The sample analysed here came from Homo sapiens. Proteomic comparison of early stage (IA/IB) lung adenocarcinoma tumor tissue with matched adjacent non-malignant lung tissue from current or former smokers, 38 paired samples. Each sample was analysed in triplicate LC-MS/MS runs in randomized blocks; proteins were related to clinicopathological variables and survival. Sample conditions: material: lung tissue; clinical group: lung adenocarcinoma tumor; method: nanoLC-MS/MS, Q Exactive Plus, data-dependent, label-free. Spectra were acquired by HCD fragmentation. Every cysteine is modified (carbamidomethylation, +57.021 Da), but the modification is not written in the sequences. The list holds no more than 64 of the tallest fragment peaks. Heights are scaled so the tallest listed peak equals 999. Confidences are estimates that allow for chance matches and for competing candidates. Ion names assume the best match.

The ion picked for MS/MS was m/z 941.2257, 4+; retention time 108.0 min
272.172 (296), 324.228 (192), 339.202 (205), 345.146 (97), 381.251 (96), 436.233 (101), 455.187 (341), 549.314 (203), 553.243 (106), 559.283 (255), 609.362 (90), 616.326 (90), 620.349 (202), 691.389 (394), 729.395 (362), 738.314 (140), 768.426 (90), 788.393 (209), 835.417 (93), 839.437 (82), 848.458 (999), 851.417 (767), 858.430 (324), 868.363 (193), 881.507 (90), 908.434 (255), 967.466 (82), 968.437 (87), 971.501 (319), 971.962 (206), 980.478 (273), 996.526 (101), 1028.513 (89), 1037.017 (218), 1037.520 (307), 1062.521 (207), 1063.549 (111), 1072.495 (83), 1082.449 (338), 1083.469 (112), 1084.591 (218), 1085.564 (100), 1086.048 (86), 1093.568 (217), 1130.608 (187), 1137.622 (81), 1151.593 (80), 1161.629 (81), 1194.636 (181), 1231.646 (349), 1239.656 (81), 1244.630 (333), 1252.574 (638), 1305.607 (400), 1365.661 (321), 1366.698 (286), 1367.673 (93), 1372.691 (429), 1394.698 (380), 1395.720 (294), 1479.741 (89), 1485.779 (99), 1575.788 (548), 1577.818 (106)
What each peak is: 324.23 is internal-LIP, 339.20 is internal-PLQ, 345.15 is y2, 381.25 is internal-GLIP, 436.23 is b4, 455.19 is internal-PNQD, 549.31 is b5, 553.24 is y4, 609.36 is internal-PLLGID, 620.35 is b6, 691.39 is b7, 788.39 is y13++, 851.42 is b8, 868.36 is y6, 971.50 is y17-H2O++, 971.96 is b19-NH3++, 980.48 is b19++, 1028.51 is b20-NH3++, 1037.02 is b20++, 1037.52 is b20++ M+1, 1062.52 is b10, 1082.45 is y8, 1093.57 is b21++, 1252.57 is y10, 1305.61 is b12, 1365.66 is y11, 1575.79 is y13
Top hit: GHLQIAACPNQDPLQGTTGLIPLLGIDVWEHAYY picked at isotope +1, probability 0.90
Molecular formula: C171H258N44O50S; Share of listed intensity explained: 50%; Backbone bonds with an ion: 16 of 33; From protein: Superoxide dismutase [Mn], mitochondrial (SOD2, P04179); Neutral mass: 3760.874 Da (M+1 peak); Order not shown by the fragments: G1-Q4, P9-N10, Q11-D12, P13-G19, P22-L23, G25-I26, D27-V28, W29-E30, H31-A32